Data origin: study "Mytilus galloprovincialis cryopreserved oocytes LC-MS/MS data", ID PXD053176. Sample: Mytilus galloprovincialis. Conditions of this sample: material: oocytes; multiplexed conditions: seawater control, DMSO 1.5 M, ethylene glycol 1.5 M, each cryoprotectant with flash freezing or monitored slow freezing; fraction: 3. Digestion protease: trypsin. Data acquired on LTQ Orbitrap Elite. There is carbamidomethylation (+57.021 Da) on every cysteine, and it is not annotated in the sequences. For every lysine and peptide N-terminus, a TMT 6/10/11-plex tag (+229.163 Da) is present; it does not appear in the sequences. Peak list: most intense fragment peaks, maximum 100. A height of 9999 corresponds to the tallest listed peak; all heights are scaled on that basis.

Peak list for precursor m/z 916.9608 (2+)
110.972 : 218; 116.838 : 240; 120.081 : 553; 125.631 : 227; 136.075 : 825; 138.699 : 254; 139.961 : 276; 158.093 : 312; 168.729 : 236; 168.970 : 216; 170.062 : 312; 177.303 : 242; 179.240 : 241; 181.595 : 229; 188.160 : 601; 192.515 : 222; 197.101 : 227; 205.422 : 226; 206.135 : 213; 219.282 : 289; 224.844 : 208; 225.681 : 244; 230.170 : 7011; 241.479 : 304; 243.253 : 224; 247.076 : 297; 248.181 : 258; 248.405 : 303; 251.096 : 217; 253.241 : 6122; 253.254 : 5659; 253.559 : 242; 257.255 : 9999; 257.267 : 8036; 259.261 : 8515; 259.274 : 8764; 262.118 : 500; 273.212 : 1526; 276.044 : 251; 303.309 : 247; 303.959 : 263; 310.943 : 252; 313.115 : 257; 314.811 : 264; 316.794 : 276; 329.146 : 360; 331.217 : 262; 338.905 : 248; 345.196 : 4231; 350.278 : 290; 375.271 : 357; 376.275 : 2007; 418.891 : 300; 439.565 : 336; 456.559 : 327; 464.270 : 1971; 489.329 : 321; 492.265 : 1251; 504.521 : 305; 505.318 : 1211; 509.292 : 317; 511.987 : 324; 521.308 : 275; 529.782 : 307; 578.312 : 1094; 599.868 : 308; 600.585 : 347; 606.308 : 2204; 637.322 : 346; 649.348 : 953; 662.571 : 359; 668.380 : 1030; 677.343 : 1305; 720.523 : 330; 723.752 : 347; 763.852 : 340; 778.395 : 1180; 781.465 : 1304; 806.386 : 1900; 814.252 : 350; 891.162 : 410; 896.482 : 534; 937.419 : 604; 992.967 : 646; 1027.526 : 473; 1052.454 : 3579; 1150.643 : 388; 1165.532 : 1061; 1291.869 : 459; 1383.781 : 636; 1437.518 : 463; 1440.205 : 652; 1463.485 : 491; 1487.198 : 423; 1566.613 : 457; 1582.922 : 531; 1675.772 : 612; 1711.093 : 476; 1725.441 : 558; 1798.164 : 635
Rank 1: DFNAEMDLYEK
Probability correct: 99%
Modifications: only the fixed ones
Formula: C76[13C]8H127N15[15N]2O26S
Mass error: +0.1 ppm
Measured neutral mass: 1831.907 Da
Annotation: imm. F (120.081), imm. Y (136.075), tag ion (230.170), b1 (345.196), y1 (376.275), a2 (464.270), b2 (492.265), y2 (505.318), a3 (578.312), b3 (606.308), a4 (649.348), y3 (668.380), b4 (677.343), a5 (778.395), y4 (781.465), b5 (806.386), y5 (896.482), b6 (937.419), y6 (1027.526), b7 (1052.454), b8 (1165.532)